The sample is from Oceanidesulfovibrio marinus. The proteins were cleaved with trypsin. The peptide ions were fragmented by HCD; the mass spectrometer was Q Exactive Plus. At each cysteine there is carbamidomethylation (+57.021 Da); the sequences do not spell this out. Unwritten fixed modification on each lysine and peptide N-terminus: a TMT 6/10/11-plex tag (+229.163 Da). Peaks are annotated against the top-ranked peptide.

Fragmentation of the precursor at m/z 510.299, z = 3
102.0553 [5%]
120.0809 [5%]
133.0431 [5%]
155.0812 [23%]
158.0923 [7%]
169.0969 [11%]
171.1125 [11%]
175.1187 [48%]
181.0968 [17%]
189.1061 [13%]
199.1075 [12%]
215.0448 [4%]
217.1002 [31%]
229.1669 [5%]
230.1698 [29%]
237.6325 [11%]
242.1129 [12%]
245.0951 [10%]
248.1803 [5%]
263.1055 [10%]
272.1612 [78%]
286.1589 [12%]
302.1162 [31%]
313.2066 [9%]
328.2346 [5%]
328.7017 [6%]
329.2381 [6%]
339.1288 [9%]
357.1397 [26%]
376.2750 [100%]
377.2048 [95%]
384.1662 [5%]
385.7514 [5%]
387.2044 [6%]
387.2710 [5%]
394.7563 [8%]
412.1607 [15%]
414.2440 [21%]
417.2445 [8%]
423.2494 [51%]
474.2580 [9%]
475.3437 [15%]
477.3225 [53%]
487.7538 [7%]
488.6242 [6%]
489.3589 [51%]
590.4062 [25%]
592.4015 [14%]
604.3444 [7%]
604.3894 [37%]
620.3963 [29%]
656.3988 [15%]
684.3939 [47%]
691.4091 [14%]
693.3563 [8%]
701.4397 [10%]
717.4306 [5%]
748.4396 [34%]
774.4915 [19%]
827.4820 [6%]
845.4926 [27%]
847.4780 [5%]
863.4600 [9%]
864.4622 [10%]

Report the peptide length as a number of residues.
Peptide length = 10 residues.

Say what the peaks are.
{"y1 +K": 376.2750, "y2 +L": 489.3589, "y3 +D": 604.3894, "y5 +GS": 748.4396, "y6 +P": 845.4926, "y6++": 423.2494, "b1 +M[Oxidation]": 377.2048, "b2 +P": 474.2580, "b4 +PL": 684.3939, "y6-H2O": 827.4820, "y6-H2O++": 414.2440, "b4-CH4SO": 620.3963, "a4": 656.3988, "int PGS": 242.1129, "int PGSD": 357.1397, "tag ion": 230.1698}

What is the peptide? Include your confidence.
M[Oxidation]PPLPGSDLK (prob. 99%)

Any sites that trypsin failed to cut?
Missed sites: 0.

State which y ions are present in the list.
y1, y2, y3, y5 and y6.